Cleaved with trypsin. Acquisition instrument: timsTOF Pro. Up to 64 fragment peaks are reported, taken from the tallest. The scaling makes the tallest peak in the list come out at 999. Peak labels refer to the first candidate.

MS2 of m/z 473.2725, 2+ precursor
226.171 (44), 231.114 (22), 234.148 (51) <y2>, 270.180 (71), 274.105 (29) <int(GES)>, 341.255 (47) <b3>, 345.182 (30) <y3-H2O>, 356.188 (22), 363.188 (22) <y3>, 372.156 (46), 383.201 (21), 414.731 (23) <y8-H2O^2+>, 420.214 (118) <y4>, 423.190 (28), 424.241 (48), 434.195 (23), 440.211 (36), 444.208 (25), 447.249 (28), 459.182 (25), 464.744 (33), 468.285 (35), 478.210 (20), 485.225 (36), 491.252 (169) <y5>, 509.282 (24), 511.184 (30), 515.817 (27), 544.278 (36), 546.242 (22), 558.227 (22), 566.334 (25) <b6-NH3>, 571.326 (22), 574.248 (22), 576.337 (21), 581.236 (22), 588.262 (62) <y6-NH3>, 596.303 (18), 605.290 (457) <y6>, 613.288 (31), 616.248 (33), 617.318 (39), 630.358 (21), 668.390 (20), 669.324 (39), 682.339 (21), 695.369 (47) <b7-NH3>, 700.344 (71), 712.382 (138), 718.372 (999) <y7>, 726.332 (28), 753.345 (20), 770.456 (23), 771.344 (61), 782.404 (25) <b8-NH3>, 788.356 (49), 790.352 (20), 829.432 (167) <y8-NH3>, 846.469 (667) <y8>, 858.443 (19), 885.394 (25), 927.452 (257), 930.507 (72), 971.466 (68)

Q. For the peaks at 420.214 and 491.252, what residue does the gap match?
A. A difference of 71.038 is observed; it matches alanine (A), residue mass 71.037.

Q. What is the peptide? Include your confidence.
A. VKLNAGESK [near certain, 99%]

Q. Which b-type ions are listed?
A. b3.